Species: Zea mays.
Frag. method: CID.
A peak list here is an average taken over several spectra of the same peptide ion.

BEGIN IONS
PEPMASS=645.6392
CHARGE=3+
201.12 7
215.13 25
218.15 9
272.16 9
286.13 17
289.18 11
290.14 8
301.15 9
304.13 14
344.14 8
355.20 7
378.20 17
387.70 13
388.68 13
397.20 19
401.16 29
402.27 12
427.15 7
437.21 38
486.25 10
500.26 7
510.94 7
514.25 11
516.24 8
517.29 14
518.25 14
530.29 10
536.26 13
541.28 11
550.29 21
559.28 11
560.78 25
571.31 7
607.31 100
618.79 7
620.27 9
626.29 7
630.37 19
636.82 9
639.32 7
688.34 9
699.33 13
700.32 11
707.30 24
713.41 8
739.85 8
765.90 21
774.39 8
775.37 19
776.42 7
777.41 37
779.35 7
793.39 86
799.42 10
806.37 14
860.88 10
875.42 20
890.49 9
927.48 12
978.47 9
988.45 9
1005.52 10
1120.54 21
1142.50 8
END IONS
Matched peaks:
mz,ion
290.14,y2 +DR
437.21,y3 +F
550.29,y4 +L
607.31,y5 +G
793.39,y6 +W
397.20,y6(2+)
978.47,y8 +GQ
618.79,y11(2+) +GSN
700.32,y12(2+) +Y
779.35,y14(2+) +SA
860.88,y15(2+) +Y
215.13,b2 +TL
378.20,b3 +Y
536.26,b5 +SA
699.33,b6 +Y
1142.50,b11
775.37,y6-H2O
388.68,y6-NH3(2+)
518.25,b5-H2O
Proposed peptides:
#1 TLYSAYGSNGQWGLFDR | 99%
PTMs: none
Calculated monoisotopic mass: 1933.8959 Da
Backbone bonds with an ion: 10 of 16
Order not shown by the fragments: T1-L2, S4-A5, G7-N9, G10-Q11, D16-R17